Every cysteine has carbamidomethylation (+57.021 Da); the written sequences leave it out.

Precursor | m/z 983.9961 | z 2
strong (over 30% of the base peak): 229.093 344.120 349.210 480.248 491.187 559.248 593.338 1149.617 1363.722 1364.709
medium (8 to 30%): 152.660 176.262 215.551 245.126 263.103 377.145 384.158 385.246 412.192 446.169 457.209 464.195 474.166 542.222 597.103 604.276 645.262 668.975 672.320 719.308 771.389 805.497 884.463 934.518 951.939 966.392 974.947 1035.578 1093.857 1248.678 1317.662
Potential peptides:
#1 FDNNIDVNTEIVIMTTK: 0.99
Modifications: none
Formula: C85H139N21O30S
Theoretical neutral mass: 1965.9717 Da
Matched intensity: 54%
Cleavages seen: 12 of 16
Order not fixed by the main ion series: F1-D2, I11-V12, T15-K17
Fragment assignments: 1363.722 = y12, 480.248 = y4, 1149.617 = y10, 491.187 = b4, 349.210 = y3, 229.093 = internal NN, 593.338 = y5, 344.120 = internal DNN, 934.518 = y8, 263.103 = b2, 474.166 = b4-NH3, 604.276 = b5, 1248.678 = y11, 719.308 = b6, 805.497 = y7, 377.145 = b3, 1035.578 = y9

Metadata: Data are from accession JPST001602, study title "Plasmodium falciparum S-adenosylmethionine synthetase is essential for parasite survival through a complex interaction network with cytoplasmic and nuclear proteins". Sample details: organism: Plasmodium falciparum; strain: NF54; extract: streptavidin pull-down of biotinylated proteins; method: nanoLC-MS/MS Orbitrap Exploris 480 DDA positive mode. Proteins were subjected to digestion with trypsin. Fragmentation = HCD.